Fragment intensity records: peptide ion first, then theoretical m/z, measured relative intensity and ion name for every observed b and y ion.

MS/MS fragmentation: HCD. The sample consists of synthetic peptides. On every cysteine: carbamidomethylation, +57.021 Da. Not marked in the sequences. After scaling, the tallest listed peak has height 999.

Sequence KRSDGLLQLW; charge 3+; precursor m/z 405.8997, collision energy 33
205.097 999 y1
272.646 10 b5^2
285.203 20 b2
318.181 130 y2
329.188 250 b6^2
372.235 280 b3
385.730 340 b7^2
449.759 170 b8^2
487.262 50 b4
506.301 20 b9^2
544.284 40 b5
657.368 290 b6
770.452 240 b7
898.510 160 b8

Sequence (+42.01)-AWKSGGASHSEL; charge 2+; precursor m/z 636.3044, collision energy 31
132.102 30 y1
261.145 30 y2
300.134 230 b2
348.177 90 y3
428.229 80 b3
462.720 450 b9^2
485.235 310 y4
486.741 360 y10^2
506.236 529 b10^2
515.261 210 b4
570.757 549 b11^2
572.267 220 y5
579.781 340 y11^2
629.304 20 b6
643.305 50 y6
700.326 110 y7
757.348 290 y8
787.373 90 b8
844.380 999 y9
924.432 110 b9
972.474 260 y10
1011.464 30 b10
1158.554 30 y11

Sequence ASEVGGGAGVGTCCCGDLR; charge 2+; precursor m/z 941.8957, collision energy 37
159.076 120 b2
175.119 210 y1
288.119 200 b3
288.203 999 y2
460.251 50 y4
620.282 90 y5
780.313 120 y6
940.343 160 y7
1041.391 130 y8
1098.412 959 y9
1197.481 140 y10
1254.502 470 y11
1325.540 150 y12
1382.561 140 y13
1439.582 150 y14
1496.604 450 y15

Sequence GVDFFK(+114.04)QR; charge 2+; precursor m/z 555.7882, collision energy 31
157.097 310 b2
175.119 120 y1
272.124 420 b3
303.178 220 y2
346.696 100 y4^2
419.193 40 b4
420.230 100 y5^2
468.732 20 b7^2
477.743 80 y6^2
527.277 20 y7^2
545.315 569 y3
692.384 929 y4
808.399 20 b6
839.452 490 y5
936.457 40 b7
954.479 999 y6

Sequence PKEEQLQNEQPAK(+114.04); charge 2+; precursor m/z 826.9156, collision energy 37
226.155 160 b2
261.156 639 y1
332.193 390 y2
355.198 100 b3
429.246 999 y3
484.240 90 b4
548.767 30 b9^2
612.299 120 b5
686.347 10 y5
725.383 160 b6
800.390 10 y6
853.441 130 b7
967.484 70 b8
1096.527 140 b9
1224.585 120 b10
1392.675 20 b12